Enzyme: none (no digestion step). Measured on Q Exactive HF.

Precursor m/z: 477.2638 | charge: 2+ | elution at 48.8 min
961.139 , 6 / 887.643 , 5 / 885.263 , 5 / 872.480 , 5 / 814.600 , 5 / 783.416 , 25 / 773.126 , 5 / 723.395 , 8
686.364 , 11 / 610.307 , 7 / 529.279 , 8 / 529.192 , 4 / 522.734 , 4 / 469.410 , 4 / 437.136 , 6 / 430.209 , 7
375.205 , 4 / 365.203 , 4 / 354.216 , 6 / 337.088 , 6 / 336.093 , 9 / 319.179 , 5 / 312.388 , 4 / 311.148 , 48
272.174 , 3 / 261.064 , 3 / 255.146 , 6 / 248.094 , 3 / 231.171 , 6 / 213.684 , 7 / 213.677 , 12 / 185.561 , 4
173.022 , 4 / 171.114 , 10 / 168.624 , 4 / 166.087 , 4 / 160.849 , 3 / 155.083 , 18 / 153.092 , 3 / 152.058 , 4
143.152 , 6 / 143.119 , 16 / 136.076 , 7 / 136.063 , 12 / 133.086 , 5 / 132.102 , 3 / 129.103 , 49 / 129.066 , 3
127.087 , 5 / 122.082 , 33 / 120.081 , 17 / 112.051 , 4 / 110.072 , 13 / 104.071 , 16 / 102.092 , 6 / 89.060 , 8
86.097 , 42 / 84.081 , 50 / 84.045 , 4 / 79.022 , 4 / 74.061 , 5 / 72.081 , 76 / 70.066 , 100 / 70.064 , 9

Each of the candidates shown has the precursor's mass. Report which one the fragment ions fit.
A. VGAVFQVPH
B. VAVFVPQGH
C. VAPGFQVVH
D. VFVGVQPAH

It's C: VAPGFQVVH. Matched b and y ion counts: 0 for A, 2 for B, 5 for C and 0 for D.

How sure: 0.85
Peak labels: 255.146 y2 +VH, 354.216 y3 +V, 686.364 y6 +GFQ, 783.416 y7 +P, 171.114 b2 +VA, 143.119 a2, 375.205 int(FQV), 430.209 int(PGFQ), 529.279 int(PGFQV), 70.066 immonium P, 72.081 immonium V, 84.045 immonium Q-17, 110.072 immonium H, 120.081 immonium F